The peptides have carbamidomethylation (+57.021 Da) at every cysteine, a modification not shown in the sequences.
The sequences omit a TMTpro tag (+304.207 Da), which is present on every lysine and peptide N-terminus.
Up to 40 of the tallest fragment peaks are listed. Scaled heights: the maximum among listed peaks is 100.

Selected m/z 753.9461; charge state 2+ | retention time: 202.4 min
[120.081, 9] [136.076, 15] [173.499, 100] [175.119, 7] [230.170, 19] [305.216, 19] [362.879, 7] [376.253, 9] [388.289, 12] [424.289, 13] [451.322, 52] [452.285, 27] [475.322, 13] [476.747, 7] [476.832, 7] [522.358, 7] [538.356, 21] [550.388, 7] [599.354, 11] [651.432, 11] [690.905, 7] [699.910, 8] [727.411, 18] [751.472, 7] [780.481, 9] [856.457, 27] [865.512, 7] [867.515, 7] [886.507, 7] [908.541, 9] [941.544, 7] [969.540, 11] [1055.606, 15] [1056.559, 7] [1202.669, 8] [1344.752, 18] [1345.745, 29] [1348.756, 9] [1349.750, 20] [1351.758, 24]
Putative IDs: {"FFQELSK": "confident"}
PTMs: only the fixed ones
Theoretical neutral mass: 1505.8739 Da
Precursor error: +2.5 ppm
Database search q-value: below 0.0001
Precursor neutral mass: 1505.878 Da
Order not fixed by the main ion series: none
Interpreted peaks:
* 451.322 = y1
* 538.356 = y2
* 651.432 = y3
* 780.481 = y4
* 908.541 = y5
* 1055.606 = y6
* 452.285 = b1
* 599.354 = b2
* 727.411 = b3
* 856.457 = b4
* 969.540 = b5
* 424.289 = a1
* 941.544 = a5
* 120.081 = Imm-F
* 305.216 = whole tag

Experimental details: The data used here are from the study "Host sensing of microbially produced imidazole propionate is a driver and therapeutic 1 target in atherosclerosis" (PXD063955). The specimen is from Mus musculus. The study tests whether the microbial metabolite imidazole propionate (ImP) drives atherosclerosis through the imidazoline-1 receptor in myeloid cells. Mouse bone marrow-derived macrophages and embryonic fibroblasts were treated in vitro with or without ImP (10 µM), with or without the receptor antagonist AGN192403, for 3 h, then analysed by proteomics and phosphoproteomics. Digestion was done with trypsin. Run on Orbitrap Fusion, fragmented with HCD.